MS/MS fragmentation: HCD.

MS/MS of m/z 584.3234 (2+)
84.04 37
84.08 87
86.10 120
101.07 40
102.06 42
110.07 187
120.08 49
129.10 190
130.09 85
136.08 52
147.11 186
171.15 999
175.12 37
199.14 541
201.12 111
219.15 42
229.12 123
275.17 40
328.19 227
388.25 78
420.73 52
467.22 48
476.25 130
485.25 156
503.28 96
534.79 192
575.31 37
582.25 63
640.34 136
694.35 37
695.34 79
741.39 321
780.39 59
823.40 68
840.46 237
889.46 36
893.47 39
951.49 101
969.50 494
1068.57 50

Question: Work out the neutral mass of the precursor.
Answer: The calculation (m/z − 1.00728) × 2 returns 1166.632 Da.

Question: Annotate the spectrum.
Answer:
147.11	y1 +K
275.17	y2 +Q
388.25	y3 +L
503.28	y4 +D
640.34	y5 +H
741.39	y6 +T
840.46	y7 +V
420.73	y7^2+
969.50	y8 +E
485.25	y8^2+
1068.57	y9 +V
534.79	y9^2+
199.14	b2 +VV
328.19	b3 +E
780.39	b7
893.47	b8 +L
129.10	y1-18
130.09	y1-17
951.49	y8-18
476.25	y8-18^2+
171.15	a2
201.12	int VT
229.12	int VE
467.22	int EVTH
84.04	immonium E-18
84.08	immonium K-17
86.10	immonium L/I
101.07	immonium Q
102.06	immonium E
110.07	immonium H

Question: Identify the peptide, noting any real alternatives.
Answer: VVEVTHDLQK
Probability: 0.99
Could also be: none

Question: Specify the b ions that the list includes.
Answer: b2, b3, b7 and b8.

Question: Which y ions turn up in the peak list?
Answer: y1, y2, y3, y4, y5, y6, y7, y8 and y9.

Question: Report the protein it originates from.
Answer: Serpin H1 (SERPINH1, P50454), residues 310 to 319.